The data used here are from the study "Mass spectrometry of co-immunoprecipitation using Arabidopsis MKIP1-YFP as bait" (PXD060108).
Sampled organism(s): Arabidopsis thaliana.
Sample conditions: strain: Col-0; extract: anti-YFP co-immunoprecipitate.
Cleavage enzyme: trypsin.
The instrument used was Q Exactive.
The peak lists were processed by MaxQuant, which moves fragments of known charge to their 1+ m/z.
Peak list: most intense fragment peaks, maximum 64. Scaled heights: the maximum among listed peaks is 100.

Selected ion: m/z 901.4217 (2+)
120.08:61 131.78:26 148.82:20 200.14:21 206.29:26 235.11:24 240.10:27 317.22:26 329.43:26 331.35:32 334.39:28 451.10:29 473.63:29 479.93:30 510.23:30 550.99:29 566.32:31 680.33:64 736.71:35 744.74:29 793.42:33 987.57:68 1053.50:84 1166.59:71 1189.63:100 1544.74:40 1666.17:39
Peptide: FTEEELEMIGLGYDR [90%]
Modified residues: none
Calculated mass: 1800.8240 Da
Precursor mass error: +2.7 ppm
Share of listed intensity explained: 32%
Cleavages seen: 5 of 14
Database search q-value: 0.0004
Neutral mass: 1800.829 Da
Stretches of unproven order: F1-E5, E7-M8, G10-L11, G12-R15
Labelled peaks: {"immonium F": 120.08, "y4": 510.23, "y6": 680.33, "y7": 793.42, "y9": 1053.50, "y10": 1166.59}